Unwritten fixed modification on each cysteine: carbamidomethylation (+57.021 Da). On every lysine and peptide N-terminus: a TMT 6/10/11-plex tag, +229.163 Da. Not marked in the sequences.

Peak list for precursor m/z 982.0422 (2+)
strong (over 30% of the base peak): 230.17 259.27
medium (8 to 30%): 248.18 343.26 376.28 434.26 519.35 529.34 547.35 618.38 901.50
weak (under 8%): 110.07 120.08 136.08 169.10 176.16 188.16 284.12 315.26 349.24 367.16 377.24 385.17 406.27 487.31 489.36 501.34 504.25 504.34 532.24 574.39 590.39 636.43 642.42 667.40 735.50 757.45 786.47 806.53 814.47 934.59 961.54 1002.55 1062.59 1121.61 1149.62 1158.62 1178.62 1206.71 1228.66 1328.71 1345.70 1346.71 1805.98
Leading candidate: FGLAPADTFFYQK (very strong, 99%)
Chemical formula: C90[13C]8H141N17[15N]2O23
Monoisotopic mass: 1962.0657 Da
Precursor mass error: +2.1 ppm
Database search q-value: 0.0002
Protein match: protein-glutamate O-methyltransferase (cheR, A3F3H3)
Residues: 243-255
Peaks accounted for: {"120.08": "immonium F", "136.08": "immonium Y", "230.17": "intact tag", "284.12": "internal-PAD", "349.24": "a1", "376.28": "y1", "377.24": "b1", "385.17": "internal-PADT", "406.27": "a2", "434.26": "b2", "487.31": "y2-NH3", "504.34": "y2", "519.35": "a3", "529.34": "b3-H2O", "532.24": "internal-PADTF", "547.35": "b3", "590.39": "a4", "618.38": "b4", "667.40": "y3", "786.47": "b6", "814.47": "y4", "901.50": "b7", "961.54": "y5", "1002.55": "b8", "1062.59": "y6", "1149.62": "b9", "1345.70": "y9"}
Probable co-eluting peptide: LWIDGSQQAVFLK (2+), giving y2 489.36, y3 636.43, b3 642.42, y4 735.50, b4 757.45, y5 806.53, y6 934.59, y9 1206.71, b9 1228.66

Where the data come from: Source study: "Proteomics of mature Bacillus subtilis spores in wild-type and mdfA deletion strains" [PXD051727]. Sample species: Bacillus subtilis PY79. Recorded for this sample: strain: PY79; material: mature spores; extract: high pH reversed-phase peptide fraction; fraction: 7. The digesting enzyme was trypsin. The spectra were recorded on Orbitrap Fusion.